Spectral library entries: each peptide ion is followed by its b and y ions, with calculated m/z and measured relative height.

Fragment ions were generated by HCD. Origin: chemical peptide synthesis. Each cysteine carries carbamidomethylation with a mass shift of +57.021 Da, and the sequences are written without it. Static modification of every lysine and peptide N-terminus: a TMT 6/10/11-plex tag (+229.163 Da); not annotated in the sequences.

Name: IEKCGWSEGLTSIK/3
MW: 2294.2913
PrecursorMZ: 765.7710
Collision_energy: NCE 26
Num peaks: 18
343.254 110 b1+
376.276 230 y1+
489.360 160 y2+
576.392 320 y3+
616.847 270 b6++
660.363 220 b7++
677.440 589 y4+
724.884 729 b8++
753.395 410 b9++
809.937 999 b10++
847.545 519 y6+
860.461 589 b11++
903.977 270 b12++
912.508 180 y12++
960.519 300 b13++
976.588 150 y7+
977.029 280 y13++
1063.620 210 y8+

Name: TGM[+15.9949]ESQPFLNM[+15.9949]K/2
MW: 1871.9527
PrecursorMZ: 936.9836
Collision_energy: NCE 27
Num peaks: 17
331.218 400 b1+
376.276 979 y1+
388.239 120 b2+
523.311 220 y2+
535.275 110 b3+
637.354 440 y3+
664.317 270 b4+
750.438 160 y4+
751.349 130 b5+
879.408 999 b6+
994.559 969 y6+
1122.618 100 y7+
1123.529 110 b8+
1209.650 200 y8+
1236.613 160 b9+
1338.693 60 y9+
1350.656 70 b10+

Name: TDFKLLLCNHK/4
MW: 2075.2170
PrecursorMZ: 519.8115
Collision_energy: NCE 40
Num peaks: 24
257.171 330 y2++
314.192 40 y3++
331.218 50 b1+
376.276 999 y1+
394.208 50 y4++
446.245 410 b2+
450.750 20 y5++
475.789 939 b4++
495.311 20 y8+++
513.335 380 y2+
532.331 969 b5++
544.334 10 y9+++
588.873 729 b6++
593.313 90 b3+
627.378 190 y3+
645.415 270 b7++
725.431 80 b8++
782.452 90 b9++
787.408 160 y4+
900.492 70 y5+
950.571 20 b4+
1013.576 20 y6+
1063.655 10 b5+
1176.739 20 b6+

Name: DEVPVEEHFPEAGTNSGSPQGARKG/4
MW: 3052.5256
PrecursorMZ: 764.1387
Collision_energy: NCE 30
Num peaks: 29
345.197 40 b1+
433.297 10 y2+
471.788 30 y7++
474.240 60 b2+
543.815 20 y9++
573.308 250 b3+
581.638 70 y16+++
582.790 539 b8++
587.331 40 y10++
630.660 40 y17+++
644.352 40 y11++
656.325 190 b9++
670.361 20 b4+
676.347 10 y18+++
694.876 30 y12++
717.457 10 y5+
719.361 10 y19+++
723.387 130 y13++
758.905 180 y14++
769.429 90 b5+
804.891 10 b12++
823.426 70 y15++
871.953 999 y16++
898.472 110 b6+
942.568 20 y7+
945.487 100 y17++
1027.515 260 b7+
1086.622 10 y9+
1164.573 20 b8+

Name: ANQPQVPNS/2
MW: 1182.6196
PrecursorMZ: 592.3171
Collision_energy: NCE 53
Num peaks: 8
106.050 20 y1+
220.093 230 y2+
301.207 509 b1+
317.146 170 y3+
415.250 999 b2+
543.309 969 b3+
640.362 100 b4+
768.420 60 b5+

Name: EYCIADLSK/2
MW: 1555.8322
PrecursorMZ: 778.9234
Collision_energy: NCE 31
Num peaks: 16
359.213 579 b1+
376.276 300 y1+
463.308 340 y2+
522.276 270 b2+
576.392 959 y3+
682.307 450 b3+
691.419 280 y4+
762.456 500 y5+
795.391 320 b4+
866.428 240 b5+
875.540 210 y6+
981.455 999 b6+
1035.571 250 y7+
1094.539 220 b7+
1181.571 130 b8+
1198.634 360 y8+

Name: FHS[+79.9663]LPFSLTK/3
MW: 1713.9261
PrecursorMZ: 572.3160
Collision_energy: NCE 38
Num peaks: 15
257.652 80 b2++
341.152 140 b3++
376.276 460 y1+
377.239 160 b1+
397.694 50 b4++
446.220 20 b5++
461.284 80 y6++
477.323 999 y2+
514.298 210 b2+
519.754 10 b6++
590.407 350 y3+
601.325 20 y8++
677.440 779 y4+
824.508 210 y5+
921.561 80 y6+

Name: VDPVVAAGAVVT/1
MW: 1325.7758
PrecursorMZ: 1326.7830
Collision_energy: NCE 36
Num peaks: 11
329.239 140 b1+
444.266 999 b2+
541.318 140 b3+
640.387 360 b4+
739.455 320 b5+
810.492 220 b6+
881.529 110 b7+
938.551 160 b8+
1009.588 150 b9+
1108.656 50 b10+
1207.725 10 b11+

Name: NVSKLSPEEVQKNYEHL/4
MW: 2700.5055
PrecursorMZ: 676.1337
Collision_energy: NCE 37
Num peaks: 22
132.102 30 y1+
269.161 679 y2+
344.213 100 b1+
398.203 80 y3+
443.282 90 b2+
444.289 200 b4++
500.831 300 b5++
544.347 859 b6++
561.267 30 y4+
580.817 30 y7++
630.351 30 y8++
657.395 390 b8++
675.310 30 y5+
714.423 549 b13+++
721.916 769 b9++
768.777 390 b14+++
771.451 190 b10++
807.920 40 y11++
811.791 999 b15+++
835.480 100 b11++
1032.568 30 y6+
1087.688 30 b6+

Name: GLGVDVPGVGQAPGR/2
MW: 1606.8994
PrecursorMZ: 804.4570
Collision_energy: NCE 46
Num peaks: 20
175.119 250 y1+
232.140 20 y2+
287.192 390 b1+
329.193 260 y3+
400.230 80 y4+
400.276 170 b2+
457.297 300 b3+
528.289 20 y5+
556.366 120 b4+
585.310 60 y6+
671.393 999 b5+
684.379 20 y7+
741.400 30 y8+
770.461 150 b6+
838.453 160 y9+
867.514 10 b7+
924.535 60 b8+
937.521 240 y10+
1052.548 10 y11+
1208.638 20 y13+

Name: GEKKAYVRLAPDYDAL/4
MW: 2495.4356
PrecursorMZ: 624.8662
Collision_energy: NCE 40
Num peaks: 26
132.102 719 y1+
203.139 300 y2+
287.192 20 b1+
377.588 20 b4+++
387.250 20 b3++
401.267 20 b5+++
416.234 50 b2+
455.622 40 b6+++
488.645 50 b7+++
540.678 140 b8+++
565.879 20 b4++
578.373 40 b9+++
601.397 20 b5++
602.052 70 b10+++
634.403 20 b11+++
672.745 999 b12+++
682.929 40 b6++
727.100 70 b13+++
732.463 40 b7++
737.424 30 y15+++
765.442 749 b14+++
789.121 20 b15+++
810.514 30 b8++
902.574 10 b10++
1008.614 30 b12++
1147.659 30 b14++

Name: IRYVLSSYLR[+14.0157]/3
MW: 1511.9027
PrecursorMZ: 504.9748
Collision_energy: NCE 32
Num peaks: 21
189.135 959 y1+
250.181 490 b2++
302.219 90 y2+
320.177 30 y5++
331.713 140 b3++
343.254 60 b1+
376.719 30 y6++
381.247 150 b4++
437.789 180 b5++
465.282 180 y3+
481.305 180 b6++
524.821 539 b7++
552.314 380 y4+
606.353 779 b8++
639.346 999 y5+
662.419 30 b3+
662.895 490 b9++
752.430 420 y6+
851.499 80 y7+
1048.635 60 b7+
1211.699 90 b8+

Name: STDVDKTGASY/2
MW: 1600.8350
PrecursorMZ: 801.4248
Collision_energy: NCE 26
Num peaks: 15
317.202 100 b1+
418.250 70 b2+
533.277 609 b3+
552.819 210 b6++
603.343 260 b7++
631.853 230 b8++
632.345 130 b4+
667.372 639 b9++
710.888 659 b10++
747.372 959 b5+
855.477 999 y6+
970.504 150 y7+
1069.573 589 y8+
1184.600 120 y9+
1285.647 160 y10+